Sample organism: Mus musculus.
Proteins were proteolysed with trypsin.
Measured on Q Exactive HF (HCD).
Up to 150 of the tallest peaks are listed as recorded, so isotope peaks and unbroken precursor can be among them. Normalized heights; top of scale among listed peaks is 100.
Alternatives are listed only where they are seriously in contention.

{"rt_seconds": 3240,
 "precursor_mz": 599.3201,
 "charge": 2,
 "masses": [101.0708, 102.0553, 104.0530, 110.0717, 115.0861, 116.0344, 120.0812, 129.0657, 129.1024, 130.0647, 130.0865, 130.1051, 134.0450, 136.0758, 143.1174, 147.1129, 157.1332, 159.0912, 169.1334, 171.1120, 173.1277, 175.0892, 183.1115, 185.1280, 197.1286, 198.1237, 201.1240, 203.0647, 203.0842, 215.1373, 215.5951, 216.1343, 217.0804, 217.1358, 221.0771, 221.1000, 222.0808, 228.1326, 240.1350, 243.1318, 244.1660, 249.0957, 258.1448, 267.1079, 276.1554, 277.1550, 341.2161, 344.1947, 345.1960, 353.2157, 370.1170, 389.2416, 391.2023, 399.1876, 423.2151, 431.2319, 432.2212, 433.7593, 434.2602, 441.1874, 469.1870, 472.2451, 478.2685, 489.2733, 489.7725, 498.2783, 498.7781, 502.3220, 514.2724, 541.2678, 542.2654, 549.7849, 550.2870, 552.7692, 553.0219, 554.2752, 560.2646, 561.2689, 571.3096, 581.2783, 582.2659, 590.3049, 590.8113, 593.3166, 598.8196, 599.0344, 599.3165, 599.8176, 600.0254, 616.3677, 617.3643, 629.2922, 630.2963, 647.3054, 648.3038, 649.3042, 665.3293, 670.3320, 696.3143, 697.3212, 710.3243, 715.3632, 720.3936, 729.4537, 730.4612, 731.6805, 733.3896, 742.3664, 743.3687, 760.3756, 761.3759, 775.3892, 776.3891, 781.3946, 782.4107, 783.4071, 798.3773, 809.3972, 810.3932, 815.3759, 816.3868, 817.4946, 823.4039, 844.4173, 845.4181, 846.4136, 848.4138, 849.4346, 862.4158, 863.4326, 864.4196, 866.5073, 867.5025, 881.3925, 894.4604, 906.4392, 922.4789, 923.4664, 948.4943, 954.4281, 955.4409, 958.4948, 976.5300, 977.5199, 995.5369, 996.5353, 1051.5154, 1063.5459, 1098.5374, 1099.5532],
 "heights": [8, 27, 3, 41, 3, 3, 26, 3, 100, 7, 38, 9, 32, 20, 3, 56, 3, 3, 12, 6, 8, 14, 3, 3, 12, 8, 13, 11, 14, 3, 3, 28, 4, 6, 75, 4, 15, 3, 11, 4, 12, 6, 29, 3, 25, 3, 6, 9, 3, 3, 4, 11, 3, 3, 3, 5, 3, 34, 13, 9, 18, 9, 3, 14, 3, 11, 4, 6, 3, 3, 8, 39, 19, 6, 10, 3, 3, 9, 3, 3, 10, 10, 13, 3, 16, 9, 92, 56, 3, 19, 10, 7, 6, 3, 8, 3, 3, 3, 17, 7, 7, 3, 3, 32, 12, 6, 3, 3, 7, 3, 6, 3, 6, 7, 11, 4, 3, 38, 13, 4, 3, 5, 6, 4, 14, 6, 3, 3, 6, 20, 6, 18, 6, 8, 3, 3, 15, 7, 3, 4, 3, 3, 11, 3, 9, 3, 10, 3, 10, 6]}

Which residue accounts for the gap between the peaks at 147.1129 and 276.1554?
Delta = 129.0425; match: glutamate (E) (residue mass 129.0426).

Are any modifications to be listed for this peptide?
No reportable modification.

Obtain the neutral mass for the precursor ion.
The calculation (m/z − 1.00728) × 2 returns 1196.626 Da.

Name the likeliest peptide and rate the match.
VCEHLNLLEK (confident)

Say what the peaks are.
mz,ion
102.0553,immonium E
110.0717,immonium H
129.1024,y1-H2O
130.0865,y1-NH3
130.1051,y1-H2O isotope
147.1129,y1
175.0892,a2
203.0842,b2
215.1373,int(LE-CO)
228.1326,int(LN)
243.1318,int(LE)
249.0957,int(EH-H2O)
258.1448,y2-H2O
267.1079,int(EH)
276.1554,y2
341.2161,int(LNL)
370.1170,int(CEH)
389.2416,y3
433.7593,y7 2+
434.2602,y7 2+ isotope
469.1870,b4
489.2733,y8-H2O 2+
489.7725,y8-H2O 2+ isotope
498.2783,y8 2+
498.7781,y8 2+ isotope
502.3220,y4
541.2678,y9-NH3 2+
549.7849,y9 2+
550.2870,y9 2+ isotope
554.2752,a5
582.2659,b5
590.3049,prec-H2O 2+
590.8113,prec-NH3 2+
599.3165,prec 2+
599.8176,prec 2+ isotope
616.3677,y5
696.3143,b6
697.3212,b6 isotope
729.4537,y6
730.4612,y6 isotope
809.3972,b7
810.3932,b7 isotope
866.5073,y7
922.4789,b8
995.5369,y8
996.5353,y8 isotope
1051.5154,b9

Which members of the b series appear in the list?
b2, b4, b5, b6, b7, b8 and b9.

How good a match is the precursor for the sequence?
From the calculated m/z, 599.3184, an error of +2.8 ppm follows.